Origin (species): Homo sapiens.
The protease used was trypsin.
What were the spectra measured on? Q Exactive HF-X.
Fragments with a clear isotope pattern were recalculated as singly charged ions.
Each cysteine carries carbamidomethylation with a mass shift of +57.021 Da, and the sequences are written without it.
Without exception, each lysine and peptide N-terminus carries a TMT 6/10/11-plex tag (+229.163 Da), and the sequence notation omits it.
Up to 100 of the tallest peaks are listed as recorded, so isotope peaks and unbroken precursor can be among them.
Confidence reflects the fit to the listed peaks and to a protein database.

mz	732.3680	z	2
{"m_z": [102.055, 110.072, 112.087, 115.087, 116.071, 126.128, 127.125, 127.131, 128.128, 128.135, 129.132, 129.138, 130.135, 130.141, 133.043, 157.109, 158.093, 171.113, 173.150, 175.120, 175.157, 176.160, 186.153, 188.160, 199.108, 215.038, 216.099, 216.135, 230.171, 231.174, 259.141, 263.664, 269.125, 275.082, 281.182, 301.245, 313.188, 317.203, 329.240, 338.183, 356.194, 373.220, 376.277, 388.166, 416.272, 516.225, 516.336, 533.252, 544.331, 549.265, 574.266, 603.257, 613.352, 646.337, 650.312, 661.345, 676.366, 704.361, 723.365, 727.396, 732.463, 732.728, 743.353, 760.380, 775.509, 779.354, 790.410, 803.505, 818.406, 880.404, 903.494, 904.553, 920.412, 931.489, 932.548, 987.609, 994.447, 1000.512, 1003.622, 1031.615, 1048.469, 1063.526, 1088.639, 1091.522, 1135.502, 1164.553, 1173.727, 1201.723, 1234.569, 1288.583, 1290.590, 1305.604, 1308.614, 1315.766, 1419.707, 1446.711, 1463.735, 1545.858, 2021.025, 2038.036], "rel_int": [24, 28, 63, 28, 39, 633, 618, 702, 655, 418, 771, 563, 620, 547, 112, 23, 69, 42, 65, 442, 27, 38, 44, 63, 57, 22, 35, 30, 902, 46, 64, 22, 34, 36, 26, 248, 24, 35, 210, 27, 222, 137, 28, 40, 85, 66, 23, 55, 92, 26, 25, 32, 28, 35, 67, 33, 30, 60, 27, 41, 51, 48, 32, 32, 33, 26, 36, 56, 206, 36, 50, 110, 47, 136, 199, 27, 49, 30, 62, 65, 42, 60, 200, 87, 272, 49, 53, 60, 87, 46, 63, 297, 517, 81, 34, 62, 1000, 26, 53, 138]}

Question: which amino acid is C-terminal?
R = arginine.

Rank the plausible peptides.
{"VSQCNLCPTR": "99%"}

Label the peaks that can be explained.
- Imm-R-NH3, 112.087
- tag reporter, 126.128
- tag reporter, 127.125
- tag reporter, 127.131
- tag reporter, 128.128
- tag reporter, 128.135
- tag reporter, 129.132
- tag reporter, 129.138
- tag reporter, 130.135
- tag reporter, 130.141
- Imm-C(cam), 133.043
- y(1)-H2O, 157.109
- y(1)-NH3, 158.093
- y(1), 175.120
- intact tag, 230.171
- intact tag 13C, 231.174
- y(2)-NH3, 259.141
- a(1), 301.245
- b(1), 329.240
- y(3)-NH3, 356.194
- y(3), 373.220
- int(CNL), 388.166
- b(2), 416.272
- y(4)-NH3, 516.225
- a(3), 516.336
- y(4), 533.252
- b(3), 544.331
- y(5), 646.337
- a(4), 676.366
- b(4), 704.361
- p-H2O++, 723.365
- y(6)-NH3, 743.353
- y(6), 760.380
- a(5), 790.410
- b(5), 818.406
- a(6), 903.494
- y(7), 920.412
- b(6), 931.489
- y(8), 1048.469
- a(7), 1063.526
- b(7), 1091.522
- y(9), 1135.502
- p, 1463.735

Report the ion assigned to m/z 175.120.
What appears at m/z 175.120 is y(1), namely the last residue (R), charge 1+.